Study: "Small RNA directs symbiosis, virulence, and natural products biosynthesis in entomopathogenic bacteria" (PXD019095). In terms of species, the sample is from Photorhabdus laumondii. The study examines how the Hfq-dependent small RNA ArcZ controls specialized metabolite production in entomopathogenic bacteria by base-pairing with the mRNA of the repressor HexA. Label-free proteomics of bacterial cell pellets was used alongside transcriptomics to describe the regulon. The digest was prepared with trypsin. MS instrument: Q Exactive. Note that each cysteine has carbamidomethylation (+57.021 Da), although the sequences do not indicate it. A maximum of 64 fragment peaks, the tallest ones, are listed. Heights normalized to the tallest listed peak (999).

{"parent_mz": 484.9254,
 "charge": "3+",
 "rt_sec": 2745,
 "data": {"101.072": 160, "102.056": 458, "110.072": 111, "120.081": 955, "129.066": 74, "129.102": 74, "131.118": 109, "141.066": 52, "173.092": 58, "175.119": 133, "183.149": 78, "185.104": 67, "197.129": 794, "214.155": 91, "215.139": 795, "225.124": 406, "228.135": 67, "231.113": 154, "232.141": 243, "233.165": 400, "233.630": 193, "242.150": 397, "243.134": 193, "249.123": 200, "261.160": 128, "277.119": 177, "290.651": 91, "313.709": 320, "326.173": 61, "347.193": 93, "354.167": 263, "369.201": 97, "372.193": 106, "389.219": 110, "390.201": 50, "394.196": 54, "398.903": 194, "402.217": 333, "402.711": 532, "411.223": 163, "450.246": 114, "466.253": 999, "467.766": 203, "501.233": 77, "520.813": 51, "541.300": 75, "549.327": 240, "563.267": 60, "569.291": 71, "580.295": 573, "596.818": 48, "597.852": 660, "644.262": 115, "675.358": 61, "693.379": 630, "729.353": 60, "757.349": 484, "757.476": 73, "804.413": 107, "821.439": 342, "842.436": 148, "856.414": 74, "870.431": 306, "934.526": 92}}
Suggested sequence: ELEFLQLNPHGR
Conf.: secure
Modifications: none
Molecular formula: C65H101N19O19
Theoretical neutral mass: 1451.7521 Da
Bonds covered: 10 of 11
From protein: Glutathione S-transferase (GPY51_19725, A0A6L9JQ94)
Precursor neutral mass: 1451.754 Da
Labelled peaks: y_1 at 175.119; y_2 at 232.141; y_3 at 369.201; y_3++ at 185.104; y_4 at 466.253; y_4++ at 233.630; y_5 at 580.295; y_5++ at 290.651; y_6 at 693.379; y_6++ at 347.193; y_7 at 821.439; y_7++ at 411.223; y_8 at 934.526; y_8++ at 467.766; y_9++ at 541.300; b_2 at 243.134; y_5-NH3 at 563.267; y_7-NH3 at 804.413; y_7-NH3++ at 402.711; y_10-H2O++ at 596.818; b_2-H2O at 225.124; b_3-H2O at 354.167; b_4-H2O at 501.233; a_1 at 102.056; a_2 at 215.139; internal-LQ-CO at 214.155; internal-LN at 228.135; internal-FL-CO at 233.165; internal-LQ at 242.150; internal-EF-CO at 249.123; internal-FL at 261.160; internal-EF at 277.119; internal-LEF-H2O at 372.193; internal-FLQ at 389.219; internal-LEF at 390.201; imm Q at 101.072; imm H at 110.072; imm F at 120.081